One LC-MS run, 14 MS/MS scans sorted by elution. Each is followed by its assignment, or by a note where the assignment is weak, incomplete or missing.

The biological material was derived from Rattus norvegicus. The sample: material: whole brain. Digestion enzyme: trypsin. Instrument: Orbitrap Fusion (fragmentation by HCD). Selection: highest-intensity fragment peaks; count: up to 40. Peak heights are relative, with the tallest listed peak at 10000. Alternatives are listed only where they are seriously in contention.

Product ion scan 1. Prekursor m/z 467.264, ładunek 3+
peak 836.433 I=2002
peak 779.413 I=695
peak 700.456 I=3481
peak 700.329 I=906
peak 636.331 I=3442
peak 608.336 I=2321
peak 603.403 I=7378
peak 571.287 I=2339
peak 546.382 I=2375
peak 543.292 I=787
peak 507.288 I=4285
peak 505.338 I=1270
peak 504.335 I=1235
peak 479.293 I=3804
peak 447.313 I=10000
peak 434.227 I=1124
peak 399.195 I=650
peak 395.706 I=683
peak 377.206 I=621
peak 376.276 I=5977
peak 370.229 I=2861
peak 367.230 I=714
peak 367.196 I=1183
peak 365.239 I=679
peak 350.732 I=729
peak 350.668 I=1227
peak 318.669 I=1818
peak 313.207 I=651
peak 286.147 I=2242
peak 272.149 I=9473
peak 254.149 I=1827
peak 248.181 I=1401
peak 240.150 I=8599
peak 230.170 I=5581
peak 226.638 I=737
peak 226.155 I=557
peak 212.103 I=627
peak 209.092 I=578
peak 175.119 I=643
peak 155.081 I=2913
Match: [+229.1629]-M[+15.9949]GHEPGVAK[+229.1629]
Match probability: 0.99
PTMs: a TMT 6/10/11-plex tag on the N-terminus, oxidation on M1 and a TMT 6/10/11-plex tag on K9
Molecular formula: C55[13C]8H104N14[15N]2O17S
Bonds covered: 8 of 8
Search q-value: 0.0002
Order not fixed by the main ion series: none
Fragment ions:
- 230.170: whole tag
- 254.149: int. PGV
- 286.147: b3(2+)
- 350.668: b4(2+)
- 350.732: y5(2+)
- 370.229: b2-CH4SO
- 376.276: y1
- 377.206: b1
- 399.195: b5(2+)
- 434.227: b2
- 447.313: y2
- 507.288: b3-CH4SO
- 543.292: a3
- 546.382: y3
- 571.287: b3
- 603.403: y4
- 636.331: b4-CH4SO
- 700.329: b4
- 700.456: y5

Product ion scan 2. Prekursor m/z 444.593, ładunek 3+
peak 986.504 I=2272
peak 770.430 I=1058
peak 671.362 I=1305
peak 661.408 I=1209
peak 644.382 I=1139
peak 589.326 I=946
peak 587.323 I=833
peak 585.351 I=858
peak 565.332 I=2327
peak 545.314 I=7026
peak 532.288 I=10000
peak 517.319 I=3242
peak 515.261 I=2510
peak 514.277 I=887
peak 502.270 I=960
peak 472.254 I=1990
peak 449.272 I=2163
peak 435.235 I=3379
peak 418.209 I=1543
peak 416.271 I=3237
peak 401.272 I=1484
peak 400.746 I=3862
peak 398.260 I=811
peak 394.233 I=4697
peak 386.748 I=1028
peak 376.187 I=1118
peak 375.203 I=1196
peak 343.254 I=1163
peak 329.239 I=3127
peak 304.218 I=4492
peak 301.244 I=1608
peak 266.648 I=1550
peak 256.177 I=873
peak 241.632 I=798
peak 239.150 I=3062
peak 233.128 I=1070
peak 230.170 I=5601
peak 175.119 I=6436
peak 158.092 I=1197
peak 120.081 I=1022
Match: [+229.1629]-VSEVRPPYR
Match probability: 0.99
PTMs: a TMT 6/10/11-plex tag on the N-terminus
Molecular formula: C57[13C]4H99N16[15N]O16
Bonds covered: 7 of 8
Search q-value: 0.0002
Source protein: Purine-rich element-binding protein gamma (Purg, A6IVT5)
Residues: 293-301
Order not fixed by the main ion series: P7-Y8
Fragment ions:
- 158.092: y1-NH3
- 175.119: y1
- 230.170: whole tag
- 256.177: int. VR
- 266.648: y4(2+)
- 301.244: a1
- 329.239: b1
- 394.233: y6(2+)
- 398.260: b2-H2O
- 400.746: b5(2+)
- 416.271: b2
- 418.209: y3-NH3
- 435.235: y3
- 449.272: b6(2+)
- 472.254: int. SEVR
- 502.270: y8(2+)
- 514.277: y4-H2O
- 515.261: y4-NH3
- 517.319: a3
- 532.288: y4
- 545.314: b3
- 644.382: b4
- 671.362: y5-NH3
- 770.430: y6-NH3
- 986.504: y8-NH3

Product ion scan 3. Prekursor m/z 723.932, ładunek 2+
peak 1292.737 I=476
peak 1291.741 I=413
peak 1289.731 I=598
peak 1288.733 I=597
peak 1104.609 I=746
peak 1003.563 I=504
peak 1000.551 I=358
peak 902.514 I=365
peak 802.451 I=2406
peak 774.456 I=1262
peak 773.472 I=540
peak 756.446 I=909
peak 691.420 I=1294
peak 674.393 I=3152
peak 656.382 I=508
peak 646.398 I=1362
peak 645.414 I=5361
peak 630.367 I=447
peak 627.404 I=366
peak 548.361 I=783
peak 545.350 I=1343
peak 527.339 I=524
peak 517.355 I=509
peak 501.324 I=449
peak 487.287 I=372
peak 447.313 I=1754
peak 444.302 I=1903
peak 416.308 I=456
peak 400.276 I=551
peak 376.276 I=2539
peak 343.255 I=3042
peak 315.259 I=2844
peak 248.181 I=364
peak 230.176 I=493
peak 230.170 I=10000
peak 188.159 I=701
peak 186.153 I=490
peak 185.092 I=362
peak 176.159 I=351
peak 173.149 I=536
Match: [+229.1629]-LTTEQPTAK[+229.1629]
Match probability: 0.99
PTMs: a TMT 6/10/11-plex tag on the N-terminus and a TMT 6/10/11-plex tag on K9
Molecular formula: C58[13C]8H113N13[15N]2O20
Bonds covered: 8 of 8
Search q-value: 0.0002
Order not fixed by the main ion series: none
Fragment ions:
- 230.170: whole tag
- 315.259: a1
- 343.255: b1
- 376.276: y1
- 416.308: a2
- 444.302: b2
- 447.313: y2
- 517.355: a3
- 527.339: b3-H2O
- 545.350: b3
- 548.361: y3
- 627.404: y4-H2O
- 645.414: y4
- 646.398: a4
- 656.382: b4-H2O
- 674.393: b4
- 756.446: y5-NH3
- 773.472: y5
- 774.456: a5
- 802.451: b5
- 902.514: y6
- 1000.551: b7
- 1003.563: y7
- 1104.609: y8

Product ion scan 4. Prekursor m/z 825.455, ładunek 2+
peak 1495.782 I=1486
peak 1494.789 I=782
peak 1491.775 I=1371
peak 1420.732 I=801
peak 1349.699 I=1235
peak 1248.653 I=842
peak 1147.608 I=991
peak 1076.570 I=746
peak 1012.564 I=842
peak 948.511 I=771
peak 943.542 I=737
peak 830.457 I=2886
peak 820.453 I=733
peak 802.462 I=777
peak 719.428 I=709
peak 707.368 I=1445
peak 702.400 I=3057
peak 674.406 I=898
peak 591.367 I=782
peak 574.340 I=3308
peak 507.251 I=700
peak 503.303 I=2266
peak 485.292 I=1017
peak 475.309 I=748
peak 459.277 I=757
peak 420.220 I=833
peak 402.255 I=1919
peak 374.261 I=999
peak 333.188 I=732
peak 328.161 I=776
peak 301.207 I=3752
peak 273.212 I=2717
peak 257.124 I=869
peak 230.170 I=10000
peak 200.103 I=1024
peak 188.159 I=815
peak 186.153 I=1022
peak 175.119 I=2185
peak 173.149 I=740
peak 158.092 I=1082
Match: [+229.1629]-ATTAQQISLSSGTR
Match probability: 0.99
PTMs: a TMT 6/10/11-plex tag on the N-terminus
Molecular formula: C65[13C]4H121N20[15N]O25
Bonds covered: 11 of 13
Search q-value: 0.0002
Source protein: Splicing factor, arginine/serine-rich 14 (Predicted) (Sugp2, A6KA71)
Residues: 679-692
Order not fixed by the main ion series: S8-L9, G12-T13
Fragment ions:
- 158.092: y1-NH3
- 175.119: y1
- 200.103: int. AQ
- 230.170: whole tag
- 257.124: int. QQ
- 273.212: a1
- 301.207: b1
- 328.161: int. AQQ
- 333.188: y3
- 374.261: a2
- 402.255: b2
- 420.220: y4
- 475.309: a3
- 485.292: b3-H2O
- 503.303: b3
- 507.251: y5
- 574.340: b4
- 674.406: a5
- 702.400: b5
- 707.368: y7
- 802.462: a6
- 820.453: y8
- 830.457: b6
- 943.542: b7
- 948.511: y9
- 1012.564: b8-H2O
- 1076.570: y10
- 1147.608: y11
- 1248.653: y12
- 1349.699: y13

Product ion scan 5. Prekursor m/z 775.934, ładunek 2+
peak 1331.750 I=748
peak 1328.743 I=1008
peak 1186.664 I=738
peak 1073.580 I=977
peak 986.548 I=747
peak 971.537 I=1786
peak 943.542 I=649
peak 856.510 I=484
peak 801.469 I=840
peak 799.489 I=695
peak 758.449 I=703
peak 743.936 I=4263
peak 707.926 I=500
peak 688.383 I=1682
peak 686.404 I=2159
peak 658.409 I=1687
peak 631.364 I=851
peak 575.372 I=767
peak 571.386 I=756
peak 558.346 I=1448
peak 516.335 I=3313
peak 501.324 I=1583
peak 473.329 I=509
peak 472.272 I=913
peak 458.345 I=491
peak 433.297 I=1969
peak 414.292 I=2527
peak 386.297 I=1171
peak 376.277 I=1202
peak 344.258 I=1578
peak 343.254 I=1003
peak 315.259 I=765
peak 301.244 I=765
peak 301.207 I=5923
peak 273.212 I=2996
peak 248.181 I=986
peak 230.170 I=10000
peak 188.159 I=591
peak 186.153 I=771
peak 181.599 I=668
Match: [+229.1629]-AISGQLGDM[+15.9949]GK[+229.1629]
Match probability: 0.99
PTMs: a TMT 6/10/11-plex tag on the N-terminus, oxidation on M9 and a TMT 6/10/11-plex tag on K11
Molecular formula: C60[13C]8H117N15[15N]2O21S
Bonds covered: 10 of 10
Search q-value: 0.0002
Source protein: Protein piccolo (Pclo, Q9JKS6)
Residues: 1065-1075
Order not fixed by the main ion series: none
Fragment ions:
- 230.170: whole tag
- 273.212: a1
- 301.207: b1
- 376.277: y1
- 386.297: a2
- 414.292: b2
- 433.297: y2
- 473.329: a3
- 501.324: b3
- 516.335: y3-CH4SO
- 558.346: b4
- 631.364: y4-CH4SO
- 658.409: a5
- 686.404: b5
- 688.383: y5-CH4SO
- 743.936: precursor-CH4SO(2+)
- 799.489: b6
- 801.469: y6-CH4SO
- 856.510: b7
- 943.542: a8
- 971.537: b8
- 986.548: y8-CH4SO
- 1073.580: y9-CH4SO
- 1186.664: y10-CH4SO

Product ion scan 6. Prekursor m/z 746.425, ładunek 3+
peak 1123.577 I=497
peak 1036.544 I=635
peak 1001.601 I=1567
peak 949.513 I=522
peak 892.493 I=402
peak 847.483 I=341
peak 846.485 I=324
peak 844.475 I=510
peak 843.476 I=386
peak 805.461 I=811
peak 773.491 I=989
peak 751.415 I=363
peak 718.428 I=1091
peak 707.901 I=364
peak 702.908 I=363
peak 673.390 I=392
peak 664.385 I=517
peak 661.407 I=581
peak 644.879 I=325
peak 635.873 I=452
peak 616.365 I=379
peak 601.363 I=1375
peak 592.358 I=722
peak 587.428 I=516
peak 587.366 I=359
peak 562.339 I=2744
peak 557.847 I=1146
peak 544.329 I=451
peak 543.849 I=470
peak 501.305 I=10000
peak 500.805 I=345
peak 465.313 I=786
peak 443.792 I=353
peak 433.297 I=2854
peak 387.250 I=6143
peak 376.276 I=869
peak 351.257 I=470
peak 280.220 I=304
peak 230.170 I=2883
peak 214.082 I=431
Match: [+229.1629]-K[+229.1629]ADIDLSSGSSGVEGK[+229.1629]
Match probability: 0.99
PTMs: a TMT 6/10/11-plex tag on the N-terminus, a TMT 6/10/11-plex tag on K1 and a TMT 6/10/11-plex tag on K16
Molecular formula: C87[13C]12H168N21[15N]3O33
Bonds covered: 14 of 15
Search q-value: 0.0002
Source protein: ubiquitinyl hydrolase 1 (Otud4, A0ABK0LA32)
Residues: 938-953
Order not fixed by the main ion series: A2-D3
Fragment ions:
- 230.170: whole tag
- 376.276: y1
- 387.250: b3(2+)
- 433.297: y2
- 443.792: b4(2+)
- 501.305: b5(2+)
- 544.329: y3-H2O
- 557.847: b6(2+)
- 562.339: y3
- 587.428: b1
- 592.358: b7-H2O(2+)
- 601.363: b7(2+)
- 635.873: b8-H2O(2+)
- 644.879: b8(2+)
- 661.407: y4
- 664.385: b9-H2O(2+)
- 673.390: b9(2+)
- 707.901: b10-H2O(2+)
- 718.428: y5
- 751.415: b11-H2O(2+)
- 773.491: b3
- 805.461: y6
- 892.493: y7
- 949.513: y8
- 1001.601: b5
- 1036.544: y9
- 1123.577: y10

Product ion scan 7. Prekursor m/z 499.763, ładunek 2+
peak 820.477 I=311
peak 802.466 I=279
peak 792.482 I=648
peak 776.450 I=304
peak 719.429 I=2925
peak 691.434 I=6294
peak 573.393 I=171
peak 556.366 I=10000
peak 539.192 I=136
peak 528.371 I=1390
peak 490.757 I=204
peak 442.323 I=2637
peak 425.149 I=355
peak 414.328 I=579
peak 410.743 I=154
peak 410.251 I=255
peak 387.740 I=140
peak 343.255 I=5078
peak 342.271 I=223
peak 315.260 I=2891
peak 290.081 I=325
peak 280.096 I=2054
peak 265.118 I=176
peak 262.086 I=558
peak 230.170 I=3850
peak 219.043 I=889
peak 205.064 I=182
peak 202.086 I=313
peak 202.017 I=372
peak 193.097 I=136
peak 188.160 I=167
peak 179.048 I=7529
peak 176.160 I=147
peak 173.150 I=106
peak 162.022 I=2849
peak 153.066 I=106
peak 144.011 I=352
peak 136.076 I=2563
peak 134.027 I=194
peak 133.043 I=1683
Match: [+229.1629]-YINVGM[+15.9949]G
Match probability: 0.90
PTMs: a TMT 6/10/11-plex tag on the N-terminus and oxidation on M6
Molecular formula: C41[13C]4H72N9[15N]O13S
Bonds covered: 2 of 6
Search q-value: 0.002
Source protein: Antisense paternally expressed gene 3 (Apeg3, A0A8I5ZY71)
Residues: 87-93
Order not fixed by the main ion series: Y1-V4, M6-G7
Fragment ions:
- 136.076: immonium Y
- 205.064: y2-H2O
- 230.170: whole tag
- 262.086: y3-H2O
- 280.096: y3
- 490.757: precursor-H2O(2+)
- 691.434: a4
- 719.429: b4
- 776.450: b5

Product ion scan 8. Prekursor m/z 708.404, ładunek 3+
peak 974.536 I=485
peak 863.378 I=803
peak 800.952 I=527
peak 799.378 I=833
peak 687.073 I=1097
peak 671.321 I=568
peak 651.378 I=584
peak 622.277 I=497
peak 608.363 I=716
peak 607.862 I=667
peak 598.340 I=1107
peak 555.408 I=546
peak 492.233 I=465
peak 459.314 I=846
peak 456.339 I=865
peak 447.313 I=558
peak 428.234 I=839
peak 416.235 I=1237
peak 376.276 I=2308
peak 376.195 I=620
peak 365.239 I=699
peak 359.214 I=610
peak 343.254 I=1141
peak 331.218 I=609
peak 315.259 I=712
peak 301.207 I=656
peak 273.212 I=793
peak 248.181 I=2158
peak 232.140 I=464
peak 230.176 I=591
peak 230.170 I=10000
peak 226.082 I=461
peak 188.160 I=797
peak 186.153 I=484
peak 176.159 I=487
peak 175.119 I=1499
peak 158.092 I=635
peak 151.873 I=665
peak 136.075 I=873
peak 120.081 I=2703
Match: [+229.1629]-EQQK[+229.1629]LESIADM[+15.9949]K[+229.1629]
Match probability: 0.90
PTMs: a TMT 6/10/11-plex tag on the N-terminus, a TMT 6/10/11-plex tag on K4, oxidation on M11 and a TMT 6/10/11-plex tag on K12
Molecular formula: C83[13C]12H162N19[15N]3O29S
Bonds covered: 5 of 11
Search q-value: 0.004
Source protein: Vacuolar protein sorting-associated protein 45 (Vps45, O08700)
Residues: 301-312
Order not fixed by the main ion series: Q2-E6, I8-D10
Fragment ions:
- 230.170: whole tag
- 331.218: a1
- 359.214: b1
- 376.276: y1
- 459.314: y2-CH4SO
- 607.862: b6(2+)
- 608.363: b6(2+) iso1
- 651.378: b7(2+)
- 687.073: precursor-CH4SO(3+)
- 800.952: b10(2+)
- 974.536: y7-CH4SO

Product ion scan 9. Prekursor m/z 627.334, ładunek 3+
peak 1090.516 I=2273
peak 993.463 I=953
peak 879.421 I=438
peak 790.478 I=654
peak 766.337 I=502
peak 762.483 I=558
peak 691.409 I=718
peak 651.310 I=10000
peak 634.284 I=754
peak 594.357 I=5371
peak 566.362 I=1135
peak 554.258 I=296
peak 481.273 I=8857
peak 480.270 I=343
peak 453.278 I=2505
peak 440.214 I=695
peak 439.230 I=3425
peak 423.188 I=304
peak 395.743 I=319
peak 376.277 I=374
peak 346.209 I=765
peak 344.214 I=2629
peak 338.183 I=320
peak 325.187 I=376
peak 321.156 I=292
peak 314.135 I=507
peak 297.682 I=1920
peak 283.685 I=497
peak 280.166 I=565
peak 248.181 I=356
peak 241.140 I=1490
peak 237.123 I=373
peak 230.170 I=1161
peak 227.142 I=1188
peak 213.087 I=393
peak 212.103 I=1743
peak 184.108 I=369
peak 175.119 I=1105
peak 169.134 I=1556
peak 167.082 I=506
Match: [+229.1629]-NHLPVPNLDPDTYR
Match probability: 0.99
PTMs: a TMT 6/10/11-plex tag on the N-terminus
Molecular formula: C81[13C]4H131N22[15N]O25
Bonds covered: 13 of 13
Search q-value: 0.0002
Source protein: Sulfite oxidase, mitochondrial (Suox, Q07116)
Residues: 219-232
Order not fixed by the main ion series: none
Fragment ions:
- 175.119: y1
- 184.108: int. PN-CO
- 212.103: int. PN
- 213.087: int. DP
- 230.170: whole tag
- 241.140: b2(2+)
- 297.682: b3(2+)
- 314.135: int. PDT
- 321.156: y2-NH3
- 325.187: int. PNL
- 338.183: y2
- 344.214: b1
- 346.209: b4(2+)
- 395.743: b5(2+)
- 439.230: y3
- 440.214: y7(2+)
- 453.278: a2
- 481.273: b2
- 554.258: y4
- 566.362: a3
- 594.357: b3
- 634.284: y5-NH3
- 651.310: y5
- 691.409: b4
- 762.483: a5
- 766.337: y6
- 790.478: b5
- 879.421: y7
- 993.463: y8
- 1090.516: y9

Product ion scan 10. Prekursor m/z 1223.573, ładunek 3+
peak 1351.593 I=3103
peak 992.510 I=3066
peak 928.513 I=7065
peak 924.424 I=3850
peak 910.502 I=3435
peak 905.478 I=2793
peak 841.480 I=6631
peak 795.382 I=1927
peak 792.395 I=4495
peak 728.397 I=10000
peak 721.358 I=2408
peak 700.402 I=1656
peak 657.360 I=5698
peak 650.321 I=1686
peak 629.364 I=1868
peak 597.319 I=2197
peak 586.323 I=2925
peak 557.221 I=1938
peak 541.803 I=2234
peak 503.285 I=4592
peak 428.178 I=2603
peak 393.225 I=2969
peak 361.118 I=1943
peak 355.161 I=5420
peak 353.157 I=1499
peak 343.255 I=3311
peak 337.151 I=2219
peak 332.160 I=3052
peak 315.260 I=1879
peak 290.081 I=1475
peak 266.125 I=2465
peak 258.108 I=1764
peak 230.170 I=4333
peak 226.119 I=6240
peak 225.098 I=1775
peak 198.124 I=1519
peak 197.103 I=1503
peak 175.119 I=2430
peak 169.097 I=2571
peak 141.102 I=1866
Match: [+229.1629]-LC[+57.0215]M[+15.9949]AALSHQPQEFPAYVEPTNDEIC[+57.0215]EAFR
Match probability: 0.90
PTMs: a TMT 6/10/11-plex tag on the N-terminus, carbamidomethylation on C2, oxidation on M3 and carbamidomethylation on C25
Molecular formula: C157[13C]4H243N40[15N]O51S3
Bonds covered: 12 of 28
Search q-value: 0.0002
Source protein: Vitamin D-binding protein (Gc, P04276)
Residues: 121-149
Order not fixed by the main ion series: H8-E18, P19-D22, I24-E26, A27-F28
Fragment ions:
- 175.119: y1
- 230.170: whole tag
- 315.260: a1
- 332.160: int. PAY
- 337.151: int. PQE-H2O
- 343.255: b1
- 353.157: int. SHQ
- 355.161: int. PQE
- 361.118: int. C[+57.0215]EA
- 393.225: y3
- 428.178: int. PTND
- 503.285: b2
- 557.221: int. PTNDE
- 586.323: b3-CH4SO
- 650.321: b3
- 657.360: b4-CH4SO
- 721.358: b4
- 728.397: b5-CH4SO
- 792.395: b5
- 795.382: y6
- 841.480: b6-CH4SO
- 905.478: b6
- 924.424: y7
- 928.513: b7-CH4SO
- 992.510: b7
- 1351.593: y11

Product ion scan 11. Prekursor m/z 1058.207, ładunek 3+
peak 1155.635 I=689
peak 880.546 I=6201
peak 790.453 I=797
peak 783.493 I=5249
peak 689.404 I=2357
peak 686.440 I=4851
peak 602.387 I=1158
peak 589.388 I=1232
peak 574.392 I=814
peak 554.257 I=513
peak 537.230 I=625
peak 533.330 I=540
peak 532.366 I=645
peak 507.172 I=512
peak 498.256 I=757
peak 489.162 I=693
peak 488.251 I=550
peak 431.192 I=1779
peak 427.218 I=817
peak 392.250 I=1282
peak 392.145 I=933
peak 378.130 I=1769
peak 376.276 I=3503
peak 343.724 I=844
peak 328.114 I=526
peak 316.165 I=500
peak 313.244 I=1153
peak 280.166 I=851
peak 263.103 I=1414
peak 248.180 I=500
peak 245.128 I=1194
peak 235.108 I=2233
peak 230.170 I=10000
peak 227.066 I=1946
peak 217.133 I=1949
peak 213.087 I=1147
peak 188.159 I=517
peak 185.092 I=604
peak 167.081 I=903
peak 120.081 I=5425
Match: [+42.0106]-SDFDSNPFADPDLNNPFK[+229.1629]PPPGGVK[+229.1629]
Match probability: 0.90
PTMs: acetylation on the N-terminus, a TMT 6/10/11-plex tag on K18 and a TMT 6/10/11-plex tag on K25
Molecular formula: C139[13C]8H216N32[15N]2O44
Bonds covered: 8 of 24
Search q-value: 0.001
Source protein: Secretory carrier-associated membrane protein (Scamp1, A0A8I6ARE5)
Residues: 2-26
Order not fixed by the main ion series: S1-F3, S5-K18, G23-V24
Fragment ions:
- 120.081: immonium F
- 185.092: int. DP-CO
- 213.087: int. DP
- 217.133: int. PF-CO
- 227.066: b2-H2O
- 230.170: whole tag
- 235.108: int. DF-CO
- 245.128: int. PF
- 263.103: int. DF
- 316.165: int. PFA
- 328.114: int. DPD
- 343.724: y5(2+)
- 376.276: y1
- 378.130: int. DFD
- 392.145: b3
- 392.250: y6(2+)
- 431.192: int. PFAD
- 489.162: b4-H2O
- 507.172: b4
- 532.366: y3
- 554.257: int. PDLNN
- 589.388: y4
- 602.387: int. PFK[+229.1629]
- 686.440: y5
- 783.493: y6
- 880.546: y7

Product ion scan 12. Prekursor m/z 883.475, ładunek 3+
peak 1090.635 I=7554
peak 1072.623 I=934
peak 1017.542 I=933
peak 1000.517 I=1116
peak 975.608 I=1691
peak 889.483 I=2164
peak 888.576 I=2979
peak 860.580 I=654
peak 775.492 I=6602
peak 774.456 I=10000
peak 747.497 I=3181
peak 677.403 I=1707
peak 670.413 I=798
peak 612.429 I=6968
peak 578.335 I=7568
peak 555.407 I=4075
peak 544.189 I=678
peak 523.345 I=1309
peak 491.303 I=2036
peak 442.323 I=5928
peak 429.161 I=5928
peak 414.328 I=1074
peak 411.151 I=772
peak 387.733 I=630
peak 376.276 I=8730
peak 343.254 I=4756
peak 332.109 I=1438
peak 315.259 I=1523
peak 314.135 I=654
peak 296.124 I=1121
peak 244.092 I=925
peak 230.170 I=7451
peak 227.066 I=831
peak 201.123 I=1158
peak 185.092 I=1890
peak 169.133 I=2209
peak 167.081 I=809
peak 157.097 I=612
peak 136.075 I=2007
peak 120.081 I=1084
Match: [+229.1629]-LVLGYLSDPSEDIQDPVSDK[+229.1629]
Match probability: 0.99
PTMs: a TMT 6/10/11-plex tag on the N-terminus and a TMT 6/10/11-plex tag on K20
Molecular formula: C112[13C]8H192N24[15N]2O40
Bonds covered: 15 of 19
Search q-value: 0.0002
Source protein: Phospholipase D1 (Pld1, P70496)
Residues: 962-981
Order not fixed by the main ion series: P9-I13
Fragment ions:
- 136.075: immonium Y
- 157.097: int. PS-CO
- 167.081: int. PS-H2O
- 185.092: int. PS
- 201.123: int. LS
- 230.170: whole tag
- 244.092: int. QD
- 296.124: int. PSE-H2O
- 314.135: int. PSE
- 315.259: a1
- 332.109: int. SED
- 343.254: b1
- 376.276: y1
- 387.733: y5(2+)
- 414.328: a2
- 429.161: int. DPSE
- 442.323: b2
- 491.303: y2
- 555.407: b3
- 578.335: y3
- 612.429: b4
- 677.403: y4
- 747.497: a5
- 774.456: y5
- 775.492: b5
- 860.580: a6
- 888.576: b6
- 889.483: y6
- 975.608: b7
- 1000.517: y7-NH3
- 1017.542: y7
- 1072.623: b8-H2O
- 1090.635: b8

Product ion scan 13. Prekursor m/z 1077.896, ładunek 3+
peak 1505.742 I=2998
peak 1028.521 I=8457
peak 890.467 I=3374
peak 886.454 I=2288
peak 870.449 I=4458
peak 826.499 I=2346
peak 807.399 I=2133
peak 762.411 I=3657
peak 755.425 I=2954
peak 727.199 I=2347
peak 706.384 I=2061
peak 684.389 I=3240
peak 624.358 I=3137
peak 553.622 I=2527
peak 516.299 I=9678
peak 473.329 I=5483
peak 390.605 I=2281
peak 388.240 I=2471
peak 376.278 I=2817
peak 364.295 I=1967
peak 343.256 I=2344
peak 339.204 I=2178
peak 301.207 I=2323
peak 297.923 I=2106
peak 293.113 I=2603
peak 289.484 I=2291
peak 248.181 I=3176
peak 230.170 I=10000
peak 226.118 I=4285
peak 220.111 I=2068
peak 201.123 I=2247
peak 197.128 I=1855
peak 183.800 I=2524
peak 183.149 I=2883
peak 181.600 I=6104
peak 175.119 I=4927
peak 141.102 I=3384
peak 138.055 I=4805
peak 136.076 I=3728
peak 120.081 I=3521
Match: [+229.1629]-ASQPAADGTPAGLGATVYEEILQTSQSIAR
Match probability: 0.90
PTMs: a TMT 6/10/11-plex tag on the N-terminus
Molecular formula: C136[13C]4H228N37[15N]O49
Bonds covered: 10 of 29
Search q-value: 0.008
Source protein: Protein bassoon (Bsn, O88778)
Residues: 1236-1265
Order not fixed by the main ion series: P4-A5, G8-T9, P10-L22, T24-A29
Fragment ions:
- 136.076: immonium Y
- 175.119: y1
- 226.118: int. PAG
- 230.170: whole tag
- 301.207: b1
- 339.204: int. PAGL
- 388.240: b2
- 516.299: b3
- 684.389: b5
- 755.425: b6
- 762.411: y7
- 870.449: b7
- 890.467: y8
- 1028.521: b9

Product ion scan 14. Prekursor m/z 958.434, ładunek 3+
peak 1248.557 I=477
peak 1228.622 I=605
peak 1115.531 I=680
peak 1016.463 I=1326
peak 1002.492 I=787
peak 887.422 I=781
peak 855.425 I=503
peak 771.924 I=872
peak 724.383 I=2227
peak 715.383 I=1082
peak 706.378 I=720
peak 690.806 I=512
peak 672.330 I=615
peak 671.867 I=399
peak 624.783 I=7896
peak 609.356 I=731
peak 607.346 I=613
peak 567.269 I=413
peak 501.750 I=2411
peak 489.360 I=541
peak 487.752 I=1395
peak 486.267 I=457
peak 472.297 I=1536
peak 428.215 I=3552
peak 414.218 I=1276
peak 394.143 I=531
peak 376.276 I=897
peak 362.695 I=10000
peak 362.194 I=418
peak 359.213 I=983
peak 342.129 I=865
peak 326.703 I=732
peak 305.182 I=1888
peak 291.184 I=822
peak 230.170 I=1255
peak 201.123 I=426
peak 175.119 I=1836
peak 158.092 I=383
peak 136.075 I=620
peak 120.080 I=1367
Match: [+229.1629]-ELHDMFMDMAM[+15.9949]LVESQGEMIDR
Match probability: 0.40
Other possibilities: [+229.1629]-ELHDMFMDMAMLVESQGEM[+15.9949]IDR - 0.30; [+229.1629]-ELHDMFMDM[+15.9949]AMLVESQGEMIDR - 0.20
These differ only in where the modification sits.
Source protein: Syntaxin-1A (Stx1a, P32851)
Residues: 211-232
Fragment ions (first sequence):
- 120.080: immonium F
- 158.092: y1-NH3
- 175.119: y1
- 230.170: whole tag
- 305.182: b3(2+)
- 359.213: b1
- 362.695: b4(2+)
- 394.143: int. DMF
- 428.215: b5(2+)
- 472.297: b2
- 501.750: b6(2+)
- 567.269: b7(2+)
- 609.356: b3
- 624.783: b8(2+)
- 706.378: b4-H2O
- 724.383: b4
- 855.425: b5
- 1002.492: b6
- 1115.531: b7-H2O
- 1248.557: b8